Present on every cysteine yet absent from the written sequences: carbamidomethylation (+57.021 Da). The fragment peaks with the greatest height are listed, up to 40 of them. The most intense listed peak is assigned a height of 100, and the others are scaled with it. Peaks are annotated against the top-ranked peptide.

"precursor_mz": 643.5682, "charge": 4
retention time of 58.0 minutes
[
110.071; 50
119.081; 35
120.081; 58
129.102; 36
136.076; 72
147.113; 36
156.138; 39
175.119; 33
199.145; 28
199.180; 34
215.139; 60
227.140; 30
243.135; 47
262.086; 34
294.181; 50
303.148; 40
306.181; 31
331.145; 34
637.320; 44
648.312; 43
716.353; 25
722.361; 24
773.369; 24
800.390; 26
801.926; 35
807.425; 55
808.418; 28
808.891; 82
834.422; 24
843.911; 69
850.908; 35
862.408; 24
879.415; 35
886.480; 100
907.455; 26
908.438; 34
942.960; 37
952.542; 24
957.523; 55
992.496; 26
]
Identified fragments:
110.071  Imm-H
175.119  y1
262.086  b2
850.908  y15 2+
907.455  y16 2+
942.960  y17 2+
992.496  y18 2+
Likeliest peptide: TCNVLVALEQQSPDIAQGVHVDR with a sodium ion in place of a proton (+21.982 Da); the site is not settled
Match confidence: tentative, 40%

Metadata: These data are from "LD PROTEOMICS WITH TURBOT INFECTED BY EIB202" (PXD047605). The biological source of the sample is Scophthalmus maximus. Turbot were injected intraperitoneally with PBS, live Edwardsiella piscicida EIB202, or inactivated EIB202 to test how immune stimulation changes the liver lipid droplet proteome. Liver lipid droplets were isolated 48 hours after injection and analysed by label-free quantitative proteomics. Conditions of this sample: material: liver lipid droplets; time: 48 hours post-injection; treatment: PBS injection (control). Peptides were produced with trypsin as the protease. The fragmentation method was HCD, and the measurements were made on Q Exactive HF.